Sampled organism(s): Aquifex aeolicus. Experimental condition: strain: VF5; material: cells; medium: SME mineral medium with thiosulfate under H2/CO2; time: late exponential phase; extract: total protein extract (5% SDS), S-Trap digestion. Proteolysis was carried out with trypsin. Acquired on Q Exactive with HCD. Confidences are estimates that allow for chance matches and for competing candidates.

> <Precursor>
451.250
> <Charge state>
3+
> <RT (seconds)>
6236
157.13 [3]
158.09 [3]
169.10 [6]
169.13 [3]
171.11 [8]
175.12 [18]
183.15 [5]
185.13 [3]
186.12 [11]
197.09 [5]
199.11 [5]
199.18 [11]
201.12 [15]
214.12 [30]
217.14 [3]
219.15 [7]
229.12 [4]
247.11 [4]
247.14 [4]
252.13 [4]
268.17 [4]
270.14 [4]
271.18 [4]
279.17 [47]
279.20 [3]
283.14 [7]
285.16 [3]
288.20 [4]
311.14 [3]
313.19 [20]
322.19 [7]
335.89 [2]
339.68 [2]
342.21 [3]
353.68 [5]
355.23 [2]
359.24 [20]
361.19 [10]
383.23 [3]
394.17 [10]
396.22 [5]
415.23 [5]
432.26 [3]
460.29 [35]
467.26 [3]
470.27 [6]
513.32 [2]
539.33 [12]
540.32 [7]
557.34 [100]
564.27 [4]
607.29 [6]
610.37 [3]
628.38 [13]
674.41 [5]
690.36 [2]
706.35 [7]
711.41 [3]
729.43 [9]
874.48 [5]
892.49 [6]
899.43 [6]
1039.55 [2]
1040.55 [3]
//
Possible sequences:
1. VNVFYTAPTAIR (0.99)
Modified residues: none
Cleavages seen: 10 of 11
Species: Aquifex aeolicus
Observed mass: 1350.728 Da
Residues the ladder does not order: V1-N2
What each peak is:
175.12  y1
288.20  y2
359.24  y3
460.29  y4
557.34  y5
279.17  y5 2+
628.38  y6
729.43  y7
892.49  y8
214.12  b2
313.19  b3
158.09  y1-NH3
271.18  y2-NH3
342.21  y3-NH3
539.33  y5-H2O
610.37  y6-H2O
711.41  y7-H2O
874.48  y8-H2O
197.09  b2-NH3
706.35  b6-H2O
186.12  a2
157.13  internal AI-CO
169.10  internal AP
171.11  internal PT-CO
185.13  internal AI
199.11  internal PT
219.15  internal VF-CO
247.14  internal VF
252.13  internal TAP-H2O
270.14  internal TAP
283.14  internal FY-CO
311.14  internal FY
361.19  internal NVF
383.23  internal PTAI